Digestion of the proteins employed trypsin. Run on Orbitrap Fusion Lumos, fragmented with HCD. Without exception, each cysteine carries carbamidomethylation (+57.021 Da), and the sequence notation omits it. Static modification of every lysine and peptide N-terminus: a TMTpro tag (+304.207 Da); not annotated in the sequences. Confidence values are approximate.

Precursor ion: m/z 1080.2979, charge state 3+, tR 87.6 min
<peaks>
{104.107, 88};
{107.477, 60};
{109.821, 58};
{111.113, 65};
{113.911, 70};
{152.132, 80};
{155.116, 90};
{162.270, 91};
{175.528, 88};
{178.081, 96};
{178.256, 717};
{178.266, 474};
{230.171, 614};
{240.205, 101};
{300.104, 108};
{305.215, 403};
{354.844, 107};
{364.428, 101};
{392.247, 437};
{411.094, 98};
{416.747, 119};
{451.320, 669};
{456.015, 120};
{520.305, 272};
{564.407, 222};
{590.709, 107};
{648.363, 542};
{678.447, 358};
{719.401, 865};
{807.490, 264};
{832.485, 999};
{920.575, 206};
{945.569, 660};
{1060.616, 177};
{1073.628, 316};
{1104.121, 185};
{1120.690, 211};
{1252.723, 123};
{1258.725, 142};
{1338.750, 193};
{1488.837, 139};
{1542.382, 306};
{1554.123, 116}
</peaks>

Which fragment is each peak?
305.215 cleaved tag | 392.247 b1 | 451.320 y1 | 520.305 b2 | 564.407 y2 | 648.363 b3 | 678.447 y3 | 719.401 b4 | 807.490 y4 | 832.485 b5 | 920.575 y5 | 945.569 b6 | 1073.628 b7 | 1120.690 y7

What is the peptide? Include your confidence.
SQQALLQGQLAEKDSLIENLK, 99%

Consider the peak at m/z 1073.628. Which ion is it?
m/z 1073.628 is identified as b7, representing the first 7 residues (SQQALLQ), charge 1+.

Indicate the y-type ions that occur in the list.
y1, y2, y3, y4, y5 and y7.

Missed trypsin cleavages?
1, C-terminal to K13.